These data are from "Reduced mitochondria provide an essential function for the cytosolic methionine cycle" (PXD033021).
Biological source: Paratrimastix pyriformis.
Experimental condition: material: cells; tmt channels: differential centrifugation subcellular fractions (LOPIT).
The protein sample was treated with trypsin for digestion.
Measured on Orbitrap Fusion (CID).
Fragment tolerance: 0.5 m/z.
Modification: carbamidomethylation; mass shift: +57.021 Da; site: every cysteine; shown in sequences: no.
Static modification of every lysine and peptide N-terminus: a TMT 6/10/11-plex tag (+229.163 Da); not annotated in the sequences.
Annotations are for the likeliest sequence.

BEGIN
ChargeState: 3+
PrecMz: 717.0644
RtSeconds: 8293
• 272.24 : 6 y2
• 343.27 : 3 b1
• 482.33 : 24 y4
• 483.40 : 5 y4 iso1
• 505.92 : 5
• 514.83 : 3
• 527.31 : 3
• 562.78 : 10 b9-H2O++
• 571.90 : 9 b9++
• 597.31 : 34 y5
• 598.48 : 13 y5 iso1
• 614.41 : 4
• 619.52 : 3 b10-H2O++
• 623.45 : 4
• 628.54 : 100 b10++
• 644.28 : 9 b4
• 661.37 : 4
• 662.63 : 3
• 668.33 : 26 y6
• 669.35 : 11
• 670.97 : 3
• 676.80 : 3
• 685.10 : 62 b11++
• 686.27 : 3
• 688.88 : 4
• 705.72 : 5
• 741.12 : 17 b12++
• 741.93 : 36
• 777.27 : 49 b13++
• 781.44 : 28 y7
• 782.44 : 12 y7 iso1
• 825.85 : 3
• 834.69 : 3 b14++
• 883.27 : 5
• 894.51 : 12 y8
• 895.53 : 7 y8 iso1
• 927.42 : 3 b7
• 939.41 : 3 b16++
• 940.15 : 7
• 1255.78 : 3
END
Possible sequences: {"IDDAPADTNLLIADPLPR": "almost certain"}
From protein: Tryptophanyl-tRNA synthetase (PAPYR_6245, A0ABQ8UFU8)
Observed mass: 2148.171 Da
Residues whose order the peaks leave open: D2-A4, P5-D7, T8-N9, P15-L16, P17-R18